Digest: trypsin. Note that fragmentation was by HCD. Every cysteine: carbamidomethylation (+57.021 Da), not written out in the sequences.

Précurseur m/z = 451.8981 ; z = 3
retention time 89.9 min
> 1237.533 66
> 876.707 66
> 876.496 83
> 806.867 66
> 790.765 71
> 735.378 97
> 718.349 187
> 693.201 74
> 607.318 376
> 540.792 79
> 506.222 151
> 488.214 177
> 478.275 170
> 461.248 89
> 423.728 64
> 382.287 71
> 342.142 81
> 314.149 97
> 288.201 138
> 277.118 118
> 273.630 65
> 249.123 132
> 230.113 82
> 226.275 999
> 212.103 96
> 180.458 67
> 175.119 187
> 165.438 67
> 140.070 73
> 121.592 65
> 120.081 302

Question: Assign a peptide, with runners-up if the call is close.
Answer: {"QTFELQEW[+3.9949]LR": 0.90}

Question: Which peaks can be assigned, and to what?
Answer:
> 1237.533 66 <?>
> 876.707 66 <?>
> 876.496 83 <?>
> 806.867 66 <?>
> 790.765 71 <?>
> 735.378 97 <y5>
> 718.349 187 <y5-NH3>
> 693.201 74 <?>
> 607.318 376 <y4>
> 540.792 79 <?>
> 506.222 151 <b4>
> 488.214 177 <b4-H2O>
> 478.275 170 <y3>
> 461.248 89 <y3-NH3>
> 423.728 64 <?>
> 382.287 71 <?>
> 342.142 81 <?>
> 314.149 97 <?>
> 288.201 138 <y2>
> 277.118 118 <int. FE>
> 273.630 65 <?>
> 249.123 132 <int. TF>
> 230.113 82 <b2>
> 226.275 999 <?>
> 212.103 96 <b2-H2O>
> 180.458 67 <?>
> 175.119 187 <y1>
> 165.438 67 <?>
> 140.070 73 <?>
> 121.592 65 <?>
> 120.081 302 <imm F>